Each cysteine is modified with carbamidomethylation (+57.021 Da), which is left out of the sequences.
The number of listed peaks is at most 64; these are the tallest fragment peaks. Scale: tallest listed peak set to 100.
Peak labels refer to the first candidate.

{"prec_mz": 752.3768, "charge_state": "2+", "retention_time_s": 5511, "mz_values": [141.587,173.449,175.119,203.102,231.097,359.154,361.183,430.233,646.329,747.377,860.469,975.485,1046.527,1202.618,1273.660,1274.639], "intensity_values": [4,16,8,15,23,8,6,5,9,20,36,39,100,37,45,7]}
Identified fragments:
y1 +R: 175.12
y3 +GE: 361.18
y5 +WV: 646.33
y6 +T: 747.38
y7 +L: 860.47
y8 +D: 975.49
y9 +A: 1046.53
y11 +GV: 1202.62
y12 +A: 1273.66
b2 +TE: 231.10
b4 +AG: 359.15
a2: 203.10
Peptide call: TEAGVADLTWVGER - almost certain
Modifications: none
Chemical formula: C65H102N18O23
Calculated monoisotopic mass: 1502.7365 Da
Mass error: +1.7 ppm
Share of listed intensity explained: 91%
Backbone bonds with an ion: 10 of 13
From protein: Methylosome protein WDR77 (WDR77, Q9BQA1)
Position in protein: 79-92
Species: Homo sapiens

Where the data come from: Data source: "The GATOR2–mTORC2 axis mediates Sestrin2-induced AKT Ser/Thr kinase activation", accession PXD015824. The sample was obtained from Homo sapiens. The sample: strain: HepG2; material: cell lysate; extract: anti-Flag pull-down; time: 24 h after adenovirus. Enzymatic digestion was performed using trypsin. The measurements used Orbitrap Fusion as the mass spectrometer and HCD for fragmentation.